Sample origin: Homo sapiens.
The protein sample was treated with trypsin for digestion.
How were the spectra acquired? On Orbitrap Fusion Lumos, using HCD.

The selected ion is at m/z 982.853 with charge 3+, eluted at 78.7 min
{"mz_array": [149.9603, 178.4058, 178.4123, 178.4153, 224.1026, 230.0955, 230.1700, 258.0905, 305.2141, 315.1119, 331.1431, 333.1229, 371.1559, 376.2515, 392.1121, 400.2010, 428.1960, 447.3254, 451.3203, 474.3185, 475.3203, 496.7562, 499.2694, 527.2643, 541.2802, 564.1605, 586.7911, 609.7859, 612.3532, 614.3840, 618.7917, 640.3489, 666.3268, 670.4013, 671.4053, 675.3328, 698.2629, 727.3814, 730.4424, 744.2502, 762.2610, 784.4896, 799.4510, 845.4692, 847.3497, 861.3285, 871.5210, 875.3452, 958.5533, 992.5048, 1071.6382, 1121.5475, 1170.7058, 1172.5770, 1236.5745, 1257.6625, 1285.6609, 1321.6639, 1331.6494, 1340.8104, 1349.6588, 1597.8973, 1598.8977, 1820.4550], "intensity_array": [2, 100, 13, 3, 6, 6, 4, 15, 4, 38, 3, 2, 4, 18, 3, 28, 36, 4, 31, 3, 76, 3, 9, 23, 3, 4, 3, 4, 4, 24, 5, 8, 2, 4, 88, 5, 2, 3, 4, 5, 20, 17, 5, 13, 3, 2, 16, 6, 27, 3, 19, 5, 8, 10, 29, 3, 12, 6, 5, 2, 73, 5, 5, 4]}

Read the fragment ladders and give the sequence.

Precursor m/z 982.853 at 3+ works out to 2945.537 Da neutral mass.

From a start of water plus a proton (19.018), the y ions read from the C-terminal end:
y1 451.3203: +432.3025 = K(+304.21)
y2 614.3840: +163.0637 = Y
y3 671.4053: +57.0213 = G
y4 784.4896: +113.0843 = L/I
y5 871.5210: +87.0314 = S
y6 958.5533: +87.0323 = S
y7 1071.6382: +113.0849 = L/I
y8 1170.7058: +99.0676 = V
y10 1340.8104: +170.1046 = a gap that may be A + V, or G + L/I (this step gives no order)
y12 1597.8973: +257.0869 = a gap that may be C(+57.02) + P, or E + Q (this step gives no order)
Interval from the last y ion to the full peptide (MH+): 1348.65 = an unresolved gap

The b-ion series, read from the N-terminus, with a start of 1.007 (one proton):
b1 376.2515: +375.2442 = A with the terminal +304.21
b2 475.3203: +99.0688 = V
b(n) 730.4424: +255.1221 = an unresolved gap
b(n) 845.4692: +115.0268 = D
b(n) 992.5048: +147.0356 = M(+15.99)
b(n) 1121.5475: +129.0427 = E
b(n) 1236.5745: +115.0270 = D
b(n) 1349.6588: +113.0843 = L/I

Sequence with mass gaps: [TMTpro]-AV<gap 255.1221>DM[Oxidation]EDL<gap 257.0869><gap 170.1046>VLSSLGYK[TMTpro]. L is written for L/I.

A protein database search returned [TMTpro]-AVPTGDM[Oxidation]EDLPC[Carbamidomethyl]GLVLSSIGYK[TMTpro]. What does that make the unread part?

Gap 255.1221 -> PTG (255.122)
Gap 257.0869 -> PC[Carbamidomethyl] (257.083)
Gap 170.1046 -> GL (170.106)
The peptide's calculated mass is 2945.538 Da.

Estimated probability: 0.99
Assigned peaks:
mz,ion
451.3203,y1 +K[TMTpro]
614.3840,y2 +Y
671.4053,y3 +G
784.4896,y4 +I
871.5210,y5 +S
958.5533,y6 +S
1071.6382,y7 +L
1170.7058,y8 +V
1340.8104,y10 +GL
1597.8973,y12 +PC[Carbamidomethyl]
799.4510,y12++
376.2515,b1 +[TMTpro]-A
475.3203,b2 +V
730.4424,b5 +PTG
845.4692,b6 +D
992.5048,b7 +M[Oxidation]
1121.5475,b8 +E
1236.5745,b9 +D
1349.6588,b10 +L
1172.5770,b9-CH4SO
1285.6609,b10-CH4SO
1331.6494,b10-H2O
447.3254,a2
1321.6639,a10
230.0955,int(PC[Carbamidomethyl]-CO)
258.0905,int(PC[Carbamidomethyl])
315.1119,int(PC[Carbamidomethyl]G)
331.1431,int(C[Carbamidomethyl]GL)
371.1559,int(PTGD)
392.1121,int(DM[Oxidation]E)
428.1960,int(LPC[Carbamidomethyl]G)
527.2643,int(PC[Carbamidomethyl]GLV)
640.3489,int(PC[Carbamidomethyl]GLVL)
305.2141,intact tag
1598.8977,y12 iso1